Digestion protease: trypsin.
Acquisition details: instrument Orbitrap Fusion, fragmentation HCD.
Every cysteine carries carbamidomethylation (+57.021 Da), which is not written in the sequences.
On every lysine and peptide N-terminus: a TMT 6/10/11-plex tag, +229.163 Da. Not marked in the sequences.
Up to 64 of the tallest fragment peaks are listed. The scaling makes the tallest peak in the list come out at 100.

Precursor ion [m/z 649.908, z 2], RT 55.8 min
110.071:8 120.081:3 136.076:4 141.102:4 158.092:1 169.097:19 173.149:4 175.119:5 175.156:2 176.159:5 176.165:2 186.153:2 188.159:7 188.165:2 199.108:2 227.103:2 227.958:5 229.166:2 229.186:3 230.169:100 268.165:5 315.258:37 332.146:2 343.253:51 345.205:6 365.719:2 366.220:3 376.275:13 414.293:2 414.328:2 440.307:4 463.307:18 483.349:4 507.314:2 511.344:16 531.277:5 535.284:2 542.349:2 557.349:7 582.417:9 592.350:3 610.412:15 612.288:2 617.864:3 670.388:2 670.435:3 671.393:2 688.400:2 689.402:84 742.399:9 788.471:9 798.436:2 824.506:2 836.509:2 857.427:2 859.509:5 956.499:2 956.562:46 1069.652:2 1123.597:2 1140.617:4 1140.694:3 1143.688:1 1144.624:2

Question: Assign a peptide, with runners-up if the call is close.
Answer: {"LPAVPESK": 0.99}

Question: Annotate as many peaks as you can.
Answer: y1 (376.275), y2 (463.307), y3 (592.350), y4 (689.402), y4(2+) (345.205), y5 (788.471), y6 (859.509), y7 (956.562), b1 (343.253), b2 (440.307), b3 (511.344), b4 (610.412), b6 (836.509), y4-18 (671.393), a1 (315.258), a3 (483.349), a4 (582.417), int(PA-28) (141.102), int(PA) (169.097), int(PE-28) (199.108), int(PE) (227.103), int(PAV) (268.165), intact tag (230.169)